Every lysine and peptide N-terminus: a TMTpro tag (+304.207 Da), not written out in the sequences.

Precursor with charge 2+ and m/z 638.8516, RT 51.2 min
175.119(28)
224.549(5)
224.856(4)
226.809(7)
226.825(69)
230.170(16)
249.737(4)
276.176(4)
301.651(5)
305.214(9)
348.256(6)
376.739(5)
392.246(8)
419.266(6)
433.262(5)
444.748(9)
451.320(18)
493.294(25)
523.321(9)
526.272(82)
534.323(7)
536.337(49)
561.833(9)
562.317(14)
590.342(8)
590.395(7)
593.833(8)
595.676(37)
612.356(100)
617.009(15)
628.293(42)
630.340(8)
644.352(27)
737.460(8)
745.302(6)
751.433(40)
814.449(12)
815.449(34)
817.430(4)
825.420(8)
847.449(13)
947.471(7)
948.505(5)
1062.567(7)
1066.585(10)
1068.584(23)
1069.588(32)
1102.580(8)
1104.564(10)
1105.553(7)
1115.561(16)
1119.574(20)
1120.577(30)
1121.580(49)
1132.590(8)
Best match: FAIDHVDR
How sure: 0.90
Lower-ranked matches: -
Calculated monoisotopic mass: 1275.6896 Da | Mass error: -0.8 ppm | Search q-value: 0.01
Matched peaks: 175.119 is y1 | 305.214 is cleaved tag | 444.748 is b5++ | 523.321 is b2 | 526.272 is y4 | 630.340 is parent-NH3++ | 751.433 is b4 | 825.420 is y7 | 1102.580 is b7

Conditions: Protein digestion was performed with trypsin. The measurements were made on Orbitrap Fusion Lumos.